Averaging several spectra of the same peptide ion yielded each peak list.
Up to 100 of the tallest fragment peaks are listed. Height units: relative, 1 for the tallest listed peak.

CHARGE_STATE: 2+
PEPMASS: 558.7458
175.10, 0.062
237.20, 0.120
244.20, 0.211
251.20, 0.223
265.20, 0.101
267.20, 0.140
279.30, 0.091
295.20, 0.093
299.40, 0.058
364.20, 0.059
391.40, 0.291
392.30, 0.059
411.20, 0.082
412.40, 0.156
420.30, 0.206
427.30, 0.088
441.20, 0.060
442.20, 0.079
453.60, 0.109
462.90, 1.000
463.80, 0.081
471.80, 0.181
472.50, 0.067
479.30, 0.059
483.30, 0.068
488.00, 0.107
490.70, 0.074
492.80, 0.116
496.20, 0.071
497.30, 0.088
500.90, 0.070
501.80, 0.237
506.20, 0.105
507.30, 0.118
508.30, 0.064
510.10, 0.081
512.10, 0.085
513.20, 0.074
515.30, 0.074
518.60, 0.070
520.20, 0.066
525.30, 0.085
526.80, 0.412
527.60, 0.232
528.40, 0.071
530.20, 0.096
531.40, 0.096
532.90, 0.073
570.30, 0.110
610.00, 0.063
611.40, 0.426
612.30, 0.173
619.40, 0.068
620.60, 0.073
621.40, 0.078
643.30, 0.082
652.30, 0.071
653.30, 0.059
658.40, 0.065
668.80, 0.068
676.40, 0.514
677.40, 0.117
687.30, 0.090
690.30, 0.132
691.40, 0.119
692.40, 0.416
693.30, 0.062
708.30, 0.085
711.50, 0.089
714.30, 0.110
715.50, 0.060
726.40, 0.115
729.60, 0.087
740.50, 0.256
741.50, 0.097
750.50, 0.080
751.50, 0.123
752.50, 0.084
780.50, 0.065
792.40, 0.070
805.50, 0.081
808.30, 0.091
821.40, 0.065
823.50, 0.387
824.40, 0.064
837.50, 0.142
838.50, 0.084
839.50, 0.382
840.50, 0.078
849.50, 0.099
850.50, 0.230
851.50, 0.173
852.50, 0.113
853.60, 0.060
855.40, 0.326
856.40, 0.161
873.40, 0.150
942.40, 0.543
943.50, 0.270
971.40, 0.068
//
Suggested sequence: SSSDEGYFPK
Confidence: 99%
Lower-ranked matches: none found
Modified residues: none | Molecular formula: C49H69N11O19 | Calculated monoisotopic mass: 1115.4771 Da | Intensity explained: 26% | Protein match: Putrescine transporter PotE (potE, P0AAF1) | Protein positions: 302-311 | Order not shown by the fragments: G6-Y7, P9-K10
Fragment annotation:
391.40	y3
611.40	y5
740.50	y6
855.40	y7
942.40	y8
471.80	y8++
515.30	y9++
175.10	b2
506.20	b5
726.40	b7
873.40	b8
708.30	b7-H2O
244.20	y2 or b3-H2O
392.30	y3 iso1
612.30	y5 iso1
741.50	y6 iso1
856.40	y7 iso1
943.50	y8 iso1

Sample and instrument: The biological source of the sample is Escherichia coli. Peptides were fragmented with CID. The fragment scans are low resolution (about ±0.5 m/z).